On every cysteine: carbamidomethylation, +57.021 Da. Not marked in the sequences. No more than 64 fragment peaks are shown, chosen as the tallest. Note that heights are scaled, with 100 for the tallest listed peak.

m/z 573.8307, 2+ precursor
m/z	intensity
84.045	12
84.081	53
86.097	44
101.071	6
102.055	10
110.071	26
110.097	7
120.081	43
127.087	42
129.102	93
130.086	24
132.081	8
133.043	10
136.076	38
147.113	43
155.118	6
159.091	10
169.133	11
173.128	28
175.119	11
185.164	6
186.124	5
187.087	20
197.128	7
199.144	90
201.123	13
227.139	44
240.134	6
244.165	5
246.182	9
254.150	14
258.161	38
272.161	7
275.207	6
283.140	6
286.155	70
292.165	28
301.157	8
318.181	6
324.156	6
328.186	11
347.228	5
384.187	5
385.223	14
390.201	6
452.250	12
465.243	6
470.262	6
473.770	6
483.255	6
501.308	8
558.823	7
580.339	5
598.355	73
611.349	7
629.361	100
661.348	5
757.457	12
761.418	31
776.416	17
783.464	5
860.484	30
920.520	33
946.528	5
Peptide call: [Delta:H(2)C(2)]-SIYKPGQTVK
Est. probability: 0.85
Share of listed intensity explained: 49%; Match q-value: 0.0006; Protein match: Alpha-2-macroglobulin (A2M, P01023); Taxon: Homo sapiens; Measured neutral mass: 1145.647 Da; Order not shown by the fragments: S1-I2, P5-Q7
Peak labels:
84.045	12	immonium Q-NH3
84.081	53	immonium K-NH3
86.097	44	immonium L/I
101.071	6	immonium Q
102.055	10	n/a
110.071	26	n/a
110.097	7	n/a
120.081	43	n/a
127.087	42	n/a
129.102	93	y1-H2O+
130.086	24	y1-NH3+
132.081	8	n/a
133.043	10	n/a
136.076	38	immonium Y
147.113	43	y1+
155.118	6	n/a
159.091	10	n/a
169.133	11	n/a
173.128	28	n/a
175.119	11	n/a
185.164	6	n/a
186.124	5	n/a
187.087	20	n/a
197.128	7	n/a
199.144	90	a2+
201.123	13	n/a
227.139	44	b2+
240.134	6	n/a
244.165	5	n/a
246.182	9	y2+
254.150	14	n/a
258.161	38	n/a
272.161	7	n/a
275.207	6	n/a
283.140	6	int(PGQ)
286.155	70	n/a
292.165	28	n/a
301.157	8	n/a
318.181	6	n/a
324.156	6	n/a
328.186	11	n/a
347.228	5	y3+
384.187	5	int(PGQT)
385.223	14	n/a
390.201	6	b3+
452.250	12	y8-NH3++
465.243	6	n/a
470.262	6	n/a
473.770	6	n/a
483.255	6	int(PGQTV)
501.308	8	n/a
558.823	7	n/a
580.339	5	n/a
598.355	73	n/a
611.349	7	y6-H2O+
629.361	100	y6+
661.348	5	n/a
757.457	12	y7+
761.418	31	n/a
776.416	17	n/a
783.464	5	n/a
860.484	30	n/a
920.520	33	y8+
946.528	5	n/a

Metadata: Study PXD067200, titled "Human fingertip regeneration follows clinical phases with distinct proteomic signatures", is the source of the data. The sample is from Homo sapiens. Sample details: material: wound fluid; clinical group: fingertip amputation wound; treatment: silicone finger cap. The protease used was trypsin. Run on Q Exactive HF.